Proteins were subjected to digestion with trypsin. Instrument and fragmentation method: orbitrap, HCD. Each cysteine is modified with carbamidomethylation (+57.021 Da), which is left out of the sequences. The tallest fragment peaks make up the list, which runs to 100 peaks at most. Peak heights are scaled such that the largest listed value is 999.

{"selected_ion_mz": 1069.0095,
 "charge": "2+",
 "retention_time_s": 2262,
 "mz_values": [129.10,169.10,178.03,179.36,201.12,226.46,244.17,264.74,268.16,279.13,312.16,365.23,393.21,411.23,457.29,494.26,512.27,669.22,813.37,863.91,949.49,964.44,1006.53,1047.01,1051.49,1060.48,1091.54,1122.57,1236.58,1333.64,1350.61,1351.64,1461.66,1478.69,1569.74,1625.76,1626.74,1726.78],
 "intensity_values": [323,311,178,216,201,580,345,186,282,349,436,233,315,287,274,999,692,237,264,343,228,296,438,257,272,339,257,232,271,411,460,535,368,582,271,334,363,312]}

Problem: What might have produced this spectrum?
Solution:
* (pyro)-QVTVTFQNDDGTYEVGRPK | 99%

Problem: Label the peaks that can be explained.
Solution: 129.10: y_1-H2O, 201.12: internal VT, 244.17: y_2, 312.16: b_3, 393.21: b_4-H2O, 411.23: b_4, 457.29: y_4, 494.26: b_5-H2O, 512.27: b_5, 813.37: y_14++, 863.91: y_15++, 949.49: y_8, 1006.53: y_9, 1060.48: precursor-NH3++, 1236.58: y_11, 1350.61: y_12, 1461.66: y_13-NH3, 1478.69: y_13, 1625.76: y_14, 1726.78: y_15

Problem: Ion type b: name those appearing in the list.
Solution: b3, b4 and b5.

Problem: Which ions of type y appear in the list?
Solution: y2, y4, y8, y9, y11, y12, y13, y14 and y15.

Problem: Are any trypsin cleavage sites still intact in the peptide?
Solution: Zero missed sites.

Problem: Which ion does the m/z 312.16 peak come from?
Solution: The ion observed at m/z 312.16 is b_3. It represents the first 3 residues (QVT), charge 1+.